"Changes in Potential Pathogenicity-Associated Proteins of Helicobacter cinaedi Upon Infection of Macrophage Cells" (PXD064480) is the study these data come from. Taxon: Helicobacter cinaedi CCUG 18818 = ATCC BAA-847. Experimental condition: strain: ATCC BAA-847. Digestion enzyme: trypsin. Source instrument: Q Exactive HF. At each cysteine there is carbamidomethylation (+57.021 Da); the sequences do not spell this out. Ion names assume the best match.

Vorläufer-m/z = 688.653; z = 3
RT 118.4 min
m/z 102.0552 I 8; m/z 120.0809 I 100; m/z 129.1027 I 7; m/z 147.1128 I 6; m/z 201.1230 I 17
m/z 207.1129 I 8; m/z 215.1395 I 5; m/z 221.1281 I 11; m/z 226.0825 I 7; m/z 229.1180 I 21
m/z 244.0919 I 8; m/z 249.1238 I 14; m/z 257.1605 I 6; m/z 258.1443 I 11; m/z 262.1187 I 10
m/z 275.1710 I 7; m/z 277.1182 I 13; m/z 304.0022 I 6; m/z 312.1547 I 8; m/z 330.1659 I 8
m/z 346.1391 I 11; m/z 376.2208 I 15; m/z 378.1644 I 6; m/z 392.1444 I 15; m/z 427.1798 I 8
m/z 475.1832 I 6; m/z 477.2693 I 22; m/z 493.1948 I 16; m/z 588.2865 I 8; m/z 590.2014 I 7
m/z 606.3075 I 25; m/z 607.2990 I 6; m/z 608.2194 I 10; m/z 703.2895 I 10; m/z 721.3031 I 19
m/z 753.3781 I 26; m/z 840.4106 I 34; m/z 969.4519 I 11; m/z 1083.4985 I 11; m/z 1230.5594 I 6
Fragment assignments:
- 147.11: y1
- 275.17: y2
- 376.22: y3
- 477.27: y4
- 606.31: y5
- 753.38: y6
- 840.41: y7
- 969.45: y8
- 1083.50: y9
- 1230.56: y10
- 229.12: b2
- 330.17: b3
- 721.30: b6
- 129.10: y1-H2O
- 257.16: y2-H2O
- 258.14: y2-NH3
- 312.15: b3-H2O
- 703.29: b6-H2O
- 201.12: a2
- 221.13: internal TF-CO
- 226.08: internal NE-H2O
- 244.09: internal NE
- 249.12: internal TF
- 262.12: internal FN
- 277.12: internal FE
- 378.16: internal TFE
- 392.14: internal FED
- 493.19: internal DTFE
- 102.06: imm(E)
- 120.08: imm(F)
Shortlist:
1. IDTFEDIFNESFETTQK - 99%
Chemical formula: C92H134N20O34
Calculated monoisotopic mass: 2062.9371 Da
Explained intensity: 87%
Bond coverage: 13 of 16
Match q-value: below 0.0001
Protein match: Methyl-accepting chemotaxis protein (HCBAA847_1288, A0AAI8MNK5)
Protein positions: 306-322
Organism: Helicobacter cinaedi
Order taken from the database: I1-D2, F4-D6